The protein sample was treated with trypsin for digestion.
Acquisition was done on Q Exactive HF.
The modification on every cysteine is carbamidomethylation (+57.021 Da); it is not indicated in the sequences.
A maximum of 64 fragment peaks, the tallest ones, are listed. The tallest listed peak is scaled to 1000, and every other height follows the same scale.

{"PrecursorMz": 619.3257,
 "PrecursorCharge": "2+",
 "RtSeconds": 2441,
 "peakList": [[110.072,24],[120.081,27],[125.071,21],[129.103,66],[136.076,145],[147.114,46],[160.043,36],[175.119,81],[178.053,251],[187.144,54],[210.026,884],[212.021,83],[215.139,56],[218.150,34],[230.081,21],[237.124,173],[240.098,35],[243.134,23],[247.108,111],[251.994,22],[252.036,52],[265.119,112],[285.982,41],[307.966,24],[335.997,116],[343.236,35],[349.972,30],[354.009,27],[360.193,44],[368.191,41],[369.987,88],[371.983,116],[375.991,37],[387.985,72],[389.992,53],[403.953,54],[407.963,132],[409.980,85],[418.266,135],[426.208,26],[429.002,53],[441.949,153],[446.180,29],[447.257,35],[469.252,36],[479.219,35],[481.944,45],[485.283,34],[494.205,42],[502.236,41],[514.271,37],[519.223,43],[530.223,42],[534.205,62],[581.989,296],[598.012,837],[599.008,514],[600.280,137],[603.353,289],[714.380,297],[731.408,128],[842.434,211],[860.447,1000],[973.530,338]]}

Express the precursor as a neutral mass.
The neutral mass is 1236.637 Da, from (m/z − 1.00728) × 2.

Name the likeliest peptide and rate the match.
{"YTIEQGQSIAK": "99%"}

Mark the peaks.
y1: 147.114
y2: 218.150
y4: 418.266
y6: 603.353
y7: 731.408
y8: 860.447
y9: 973.530
b2: 265.119
y1-18: 129.103
y7-17: 714.380
y8-18: 842.434
b2-18: 247.108
b3-18: 360.193
a2: 237.124
Y immonium: 136.076

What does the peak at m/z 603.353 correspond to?
Ion: y6. m/z: 603.353. Corresponds to the last 6 residues (GQSIAK), charge 1+.

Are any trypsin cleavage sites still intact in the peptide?
No, none.